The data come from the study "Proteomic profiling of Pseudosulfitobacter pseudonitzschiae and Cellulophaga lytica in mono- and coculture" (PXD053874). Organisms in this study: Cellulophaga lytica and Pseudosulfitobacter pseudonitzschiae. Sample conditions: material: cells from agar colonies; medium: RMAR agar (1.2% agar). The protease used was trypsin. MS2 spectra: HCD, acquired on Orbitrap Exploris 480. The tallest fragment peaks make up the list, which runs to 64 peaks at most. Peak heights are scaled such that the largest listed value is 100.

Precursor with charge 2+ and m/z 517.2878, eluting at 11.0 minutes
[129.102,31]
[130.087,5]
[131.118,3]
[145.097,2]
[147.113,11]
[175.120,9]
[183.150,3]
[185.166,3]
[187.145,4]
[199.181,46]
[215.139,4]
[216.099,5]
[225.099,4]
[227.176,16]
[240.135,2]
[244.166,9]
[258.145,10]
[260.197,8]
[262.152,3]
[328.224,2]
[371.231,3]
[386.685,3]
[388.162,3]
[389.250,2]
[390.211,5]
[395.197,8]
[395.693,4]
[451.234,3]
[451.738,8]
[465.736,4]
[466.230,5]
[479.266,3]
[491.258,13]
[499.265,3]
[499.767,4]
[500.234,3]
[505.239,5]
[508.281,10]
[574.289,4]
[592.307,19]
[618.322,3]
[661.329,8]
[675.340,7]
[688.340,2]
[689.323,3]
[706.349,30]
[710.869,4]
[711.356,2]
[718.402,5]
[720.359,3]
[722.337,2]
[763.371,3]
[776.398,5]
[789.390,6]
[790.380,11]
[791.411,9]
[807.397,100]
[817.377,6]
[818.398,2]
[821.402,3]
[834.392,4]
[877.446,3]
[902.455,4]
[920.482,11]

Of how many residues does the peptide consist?
Peptide length = 9 residues.

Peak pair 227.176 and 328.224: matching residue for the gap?
The two peaks differ by 101.048; this matches threonine (T), residue mass 101.048.

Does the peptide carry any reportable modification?
No modifications to list.

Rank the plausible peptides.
{"LLTNTTQSR": 0.99}

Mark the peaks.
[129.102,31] none
[130.087,5] none
[131.118,3] none
[145.097,2] none
[147.113,11] none
[175.120,9] y(1)
[183.150,3] none
[185.166,3] none
[187.145,4] internal LT-28
[199.181,46] a(2)
[215.139,4] internal LT
[216.099,5] internal TN
[225.099,4] none
[227.176,16] b(2)
[240.135,2] none
[244.166,9] none
[258.145,10] none
[260.197,8] none
[262.152,3] y(2)
[328.224,2] b(3)
[371.231,3] none
[386.685,3] none
[388.162,3] none
[389.250,2] none
[390.211,5] y(3)
[395.197,8] y(7)-18^2
[395.693,4] y(7)-17^2
[451.234,3] none
[451.738,8] y(8)-18^2
[465.736,4] none
[466.230,5] none
[479.266,3] none
[491.258,13] y(4)
[499.265,3] none
[499.767,4] none
[500.234,3] none
[505.239,5] none
[508.281,10] p-18^2
[574.289,4] none
[592.307,19] y(5)
[618.322,3] none
[661.329,8] none
[675.340,7] none
[688.340,2] y(6)-18
[689.323,3] y(6)-17
[706.349,30] y(6)
[710.869,4] none
[711.356,2] none
[718.402,5] none
[720.359,3] none
[722.337,2] none
[763.371,3] none
[776.398,5] none
[789.390,6] y(7)-18
[790.380,11] none
[791.411,9] none
[807.397,100] y(7)
[817.377,6] none
[818.398,2] none
[821.402,3] none
[834.392,4] none
[877.446,3] none
[902.455,4] none
[920.482,11] y(8)

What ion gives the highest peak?
m/z 807.397 = y(7); the last 7 residues (TNTTQSR), charge 1+.